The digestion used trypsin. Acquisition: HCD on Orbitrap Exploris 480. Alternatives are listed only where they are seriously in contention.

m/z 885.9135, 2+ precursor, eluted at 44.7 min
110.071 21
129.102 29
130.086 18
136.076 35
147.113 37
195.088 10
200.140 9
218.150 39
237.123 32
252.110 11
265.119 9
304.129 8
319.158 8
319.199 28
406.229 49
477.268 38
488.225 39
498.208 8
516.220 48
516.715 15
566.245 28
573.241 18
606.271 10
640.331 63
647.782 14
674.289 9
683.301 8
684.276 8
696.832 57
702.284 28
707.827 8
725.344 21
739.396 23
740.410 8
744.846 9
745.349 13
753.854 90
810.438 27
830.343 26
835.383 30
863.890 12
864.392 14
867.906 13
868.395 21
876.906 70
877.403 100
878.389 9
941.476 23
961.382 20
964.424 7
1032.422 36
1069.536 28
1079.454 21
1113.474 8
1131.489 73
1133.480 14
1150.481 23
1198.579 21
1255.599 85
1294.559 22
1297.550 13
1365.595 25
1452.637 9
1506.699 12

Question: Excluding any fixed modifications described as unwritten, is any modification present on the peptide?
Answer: None.

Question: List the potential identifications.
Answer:
1) TYGGHGEQMAVYASTAK 0.99

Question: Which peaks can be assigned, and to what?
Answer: 147.113 -> y1; 218.150 -> y2; 319.199 -> y3; 406.229 -> y4; 477.268 -> y5; 640.331 -> y6; 739.396 -> y7; 810.438 -> y8; 941.476 -> y9; 1069.536 -> y10; 1198.579 -> y11; 1255.599 -> y12; 696.832 -> y13^2+; 725.344 -> y14^2+; 1506.699 -> y15; 753.854 -> y15^2+; 835.383 -> y16^2+; 265.119 -> b2; 516.220 -> b5; 573.241 -> b6; 702.284 -> b7; 830.343 -> b8; 961.382 -> b9; 1032.422 -> b10; 516.715 -> b10^2+; 1131.489 -> b11; 566.245 -> b11^2+; 1294.559 -> b12; 647.782 -> b12^2+; 1365.595 -> b13; 683.301 -> b13^2+; 129.102 -> y1-18; 130.086 -> y1-17; 200.140 -> y2-18; 744.846 -> y15-18^2+; 745.349 -> y15-17^2+; 304.129 -> b3-18; 498.208 -> b5-18; 684.276 -> b7-18; 1113.474 -> b11-18; 674.289 -> b13-18^2+; 237.123 -> a2; 488.225 -> a5; 876.906 -> p-18^2+; 877.403 -> p-17^2+; 195.088 -> internal GH; 252.110 -> internal GGH; 110.071 -> imm. H; 136.076 -> imm. Y

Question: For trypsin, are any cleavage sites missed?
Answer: None.